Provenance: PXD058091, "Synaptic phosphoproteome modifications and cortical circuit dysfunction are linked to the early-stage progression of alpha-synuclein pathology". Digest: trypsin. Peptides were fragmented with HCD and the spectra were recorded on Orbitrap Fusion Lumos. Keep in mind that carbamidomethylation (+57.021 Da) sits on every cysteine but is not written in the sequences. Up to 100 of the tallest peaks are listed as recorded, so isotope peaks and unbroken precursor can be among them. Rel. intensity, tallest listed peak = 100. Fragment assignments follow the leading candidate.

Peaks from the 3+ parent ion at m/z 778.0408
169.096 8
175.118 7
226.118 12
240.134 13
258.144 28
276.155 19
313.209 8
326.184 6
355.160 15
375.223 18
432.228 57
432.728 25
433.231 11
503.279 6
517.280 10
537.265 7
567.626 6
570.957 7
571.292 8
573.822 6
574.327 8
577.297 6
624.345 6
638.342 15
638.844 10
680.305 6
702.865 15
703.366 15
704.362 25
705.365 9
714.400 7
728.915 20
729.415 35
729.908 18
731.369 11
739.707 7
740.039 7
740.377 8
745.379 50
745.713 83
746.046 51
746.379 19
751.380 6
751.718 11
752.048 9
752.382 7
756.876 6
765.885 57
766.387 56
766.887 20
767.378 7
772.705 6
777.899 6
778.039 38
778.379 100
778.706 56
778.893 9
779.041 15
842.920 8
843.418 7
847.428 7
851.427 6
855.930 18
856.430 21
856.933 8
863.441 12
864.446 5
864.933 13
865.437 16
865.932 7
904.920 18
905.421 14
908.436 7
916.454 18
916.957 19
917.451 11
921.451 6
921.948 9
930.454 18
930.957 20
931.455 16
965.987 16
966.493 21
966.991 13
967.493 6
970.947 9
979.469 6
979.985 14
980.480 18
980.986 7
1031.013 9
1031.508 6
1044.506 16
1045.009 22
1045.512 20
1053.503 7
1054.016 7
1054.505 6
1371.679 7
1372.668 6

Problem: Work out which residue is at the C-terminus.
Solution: Lysine (K)

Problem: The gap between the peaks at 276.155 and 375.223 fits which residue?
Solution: For a gap of 99.068, the match is valine (V), with residue mass 99.068.

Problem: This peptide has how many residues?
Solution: 21 residues long.

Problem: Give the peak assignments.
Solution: 778.379 -> precursor(3+)+i; 745.713 -> precursor-H3PO4(3+)+i; 765.885 -> b15-H3PO4(2+); 432.228 -> b8(2+); 766.387 -> b15-H3PO4(2+)+i; 746.046 -> precursor-H3PO4(3+)+2i; 745.379 -> precursor-H3PO4(3+); 778.039 -> precursor(3+); 258.144 -> y2-H2O; 704.362 -> y6; 432.728 -> b8(2+)+i; 1045.009 -> b20-H3PO4(2+)+i; 930.957 -> b18-H3PO4(2+)+i; 766.887 -> b15-H3PO4(2+)+2i; 1045.512 -> b20-H3PO4(2+)+2i; 276.155 -> y2; 746.379 -> precursor-H3PO4(3+)+3i; 930.454 -> b18-H3PO4(2+); 980.480 -> b19-H3PO4(2+)+i; 375.223 -> y3; 904.920 -> b17-H2O(2+); 1044.506 -> b20-H3PO4(2+); 931.455 -> b18-H3PO4(2+)+2i; 865.437 -> b17-H3PO4(2+)+i; 702.865 -> b13(2+); 638.342 -> b12(2+); 703.366 -> b13(2+)+i; 905.421 -> b17-H2O(2+)+i; 979.985 -> b19-H3PO4(2+); 864.933 -> b17-H3PO4(2+); 863.441 -> b8; 433.231 -> b8(2+)+2i; 731.369 -> b14(2+); 517.280 -> b10(2+); 638.844 -> b12(2+)+i; 705.365 -> y6+i; 574.327 -> b11(2+)+i; 313.209 -> b2; 980.986 -> b19-H3PO4(2+)+2i; 1371.679 -> y13-H3PO4; 865.932 -> b17-H3PO4(2+)+2i; 573.822 -> b11(2+); 326.184 -> b6(2+); 864.446 -> b8+i

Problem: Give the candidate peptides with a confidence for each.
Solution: RRPGPSPDGLLEEGS[Phospho]PTMVEK, firm, 99%

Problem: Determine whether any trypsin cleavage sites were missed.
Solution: 1, located after R1.

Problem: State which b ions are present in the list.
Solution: b2, b6, b8, b10, b11, b12, b13 and b14.

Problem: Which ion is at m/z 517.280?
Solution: Peak m/z 517.280 -> b10(2+): the first 10 residues (RRPGPSPDGL), charge 2+.

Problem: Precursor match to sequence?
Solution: Theoretical m/z = 778.0383, thus error = +3.2 ppm.